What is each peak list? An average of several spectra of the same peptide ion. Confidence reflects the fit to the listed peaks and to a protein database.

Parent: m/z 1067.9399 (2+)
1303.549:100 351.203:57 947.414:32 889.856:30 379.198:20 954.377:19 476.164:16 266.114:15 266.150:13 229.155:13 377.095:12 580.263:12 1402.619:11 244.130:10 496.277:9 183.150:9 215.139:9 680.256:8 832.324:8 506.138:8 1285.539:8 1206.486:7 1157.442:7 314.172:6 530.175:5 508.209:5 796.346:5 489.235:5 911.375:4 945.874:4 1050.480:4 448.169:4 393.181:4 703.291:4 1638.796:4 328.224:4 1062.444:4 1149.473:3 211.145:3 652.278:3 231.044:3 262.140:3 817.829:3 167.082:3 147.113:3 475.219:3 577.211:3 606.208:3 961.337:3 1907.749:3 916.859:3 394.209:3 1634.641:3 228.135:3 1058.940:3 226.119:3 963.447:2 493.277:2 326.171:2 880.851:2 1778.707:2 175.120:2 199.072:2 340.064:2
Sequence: AGVPC[+305.0682]VPGSDGPLGDDMDK
Estimated probability: 99%
Formula: C85H135N23O35S3 | Intensity explained: 45% | Bond coverage: 12 of 18 | Protein: Biotin carboxylase (accC, P24182) | Stretches of unproven order: A1-V3, P4-C5, G11-L13, G14-D15
Matched peaks:
ion	m/z
y1	147.113
int. PL-28	183.150
int. PL	211.145
b3	228.135
y2-18	244.130
y2	262.140
y3	393.181
int. PC[+305.0682]	506.138
y4	508.209
y5-17	606.208
y13(2+)	652.278
y6	680.256
b7-18	911.375
y9	947.414
y16(2+)	954.377
precursor-18(2+)	1058.940
y10	1062.444
y11	1149.473
y12	1206.486
y13-18	1285.539
y13	1303.549
y14	1402.619
y16	1907.749

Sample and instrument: The sample comes from Escherichia coli. Acquired with HCD fragmentation.